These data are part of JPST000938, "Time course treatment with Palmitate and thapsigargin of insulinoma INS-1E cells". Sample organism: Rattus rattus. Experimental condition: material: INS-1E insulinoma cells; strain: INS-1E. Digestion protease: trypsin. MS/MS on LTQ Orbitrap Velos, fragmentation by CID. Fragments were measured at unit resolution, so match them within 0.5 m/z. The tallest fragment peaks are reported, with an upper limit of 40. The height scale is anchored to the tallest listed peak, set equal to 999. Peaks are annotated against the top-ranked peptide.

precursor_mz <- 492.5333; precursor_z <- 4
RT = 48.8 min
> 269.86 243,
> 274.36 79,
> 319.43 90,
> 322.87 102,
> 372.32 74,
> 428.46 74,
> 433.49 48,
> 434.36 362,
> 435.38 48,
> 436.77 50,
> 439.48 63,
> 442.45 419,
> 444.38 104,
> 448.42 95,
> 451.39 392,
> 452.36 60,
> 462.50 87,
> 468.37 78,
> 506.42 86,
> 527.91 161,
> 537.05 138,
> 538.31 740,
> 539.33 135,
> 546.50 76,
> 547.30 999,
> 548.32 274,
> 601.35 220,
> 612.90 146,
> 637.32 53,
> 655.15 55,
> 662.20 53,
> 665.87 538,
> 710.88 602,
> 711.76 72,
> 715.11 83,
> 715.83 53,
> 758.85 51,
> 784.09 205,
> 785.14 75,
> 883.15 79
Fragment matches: y1 = 451.39 | y2 = 538.31 | y2++ = 269.86 | y3 = 637.32 | y3++ = 319.43 | y5++ = 448.42 | y8++ = 612.90 | y10++ = 710.88 | b1 = 434.36 | b2 = 547.30 | b3++ = 322.87 | b7++ = 537.05 | b8++ = 601.35 | b9++ = 665.87 | b7-H2O++ = 527.91 | b1 iso1 = 435.38 | y1 iso1 = 452.36 | y2 iso1 = 539.33
Top hit: [iTRAQ8plex]-EIPVESIEEVSK[iTRAQ8plex]
Probability: 99%
PTMs: an iTRAQ 8-plex tag on the N-terminus and an iTRAQ 8-plex tag on K12
Chemical formula: C73[13C]14H147N19[15N]2O29
Monoisotopic mass: 1966.1084 Da
Mass error: -2.2 ppm
Share of listed intensity explained: 70%
Observed mass: 1966.104 Da